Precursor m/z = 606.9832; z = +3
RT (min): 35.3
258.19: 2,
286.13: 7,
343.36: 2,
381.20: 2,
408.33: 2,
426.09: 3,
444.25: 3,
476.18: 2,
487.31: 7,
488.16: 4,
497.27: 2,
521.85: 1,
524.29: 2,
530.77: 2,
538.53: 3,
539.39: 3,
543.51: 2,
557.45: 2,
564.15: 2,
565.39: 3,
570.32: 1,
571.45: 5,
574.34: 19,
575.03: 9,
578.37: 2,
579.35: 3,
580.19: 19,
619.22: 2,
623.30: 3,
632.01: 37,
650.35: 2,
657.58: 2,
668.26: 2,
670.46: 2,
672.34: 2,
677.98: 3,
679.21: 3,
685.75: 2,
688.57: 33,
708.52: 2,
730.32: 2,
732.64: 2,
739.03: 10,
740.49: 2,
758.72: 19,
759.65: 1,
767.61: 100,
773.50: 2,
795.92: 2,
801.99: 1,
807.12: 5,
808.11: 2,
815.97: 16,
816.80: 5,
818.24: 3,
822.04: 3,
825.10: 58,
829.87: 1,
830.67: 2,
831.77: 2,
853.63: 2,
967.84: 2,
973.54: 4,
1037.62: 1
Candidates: {"(cam)-IDGTIDSSPC(cam)LKVTQK": "moderate"}
Precursor neutral mass: 1817.928 Da
Assigned peaks: y14++ (767.61), y15++ (825.10), y11++ (632.01), y12++ (688.57), y14-H2O++ or y14-NH3++ (758.72), y10++ (574.34), y15-H2O++ (815.97), y13++ (739.03), b2 (286.13), y8 (973.54), b4 (444.25), b5 (557.45), y9++ (530.77), b6 (672.34)

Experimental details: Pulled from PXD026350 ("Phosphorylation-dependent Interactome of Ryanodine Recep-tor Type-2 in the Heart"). Sample source (organism): Mus musculus. Recorded for this sample: material: heart ventricle lysate. Proteins were subjected to digestion with trypsin. These are CID spectra acquired on LTQ Orbitrap Discovery. Fragment tolerance: 0.5 m/z.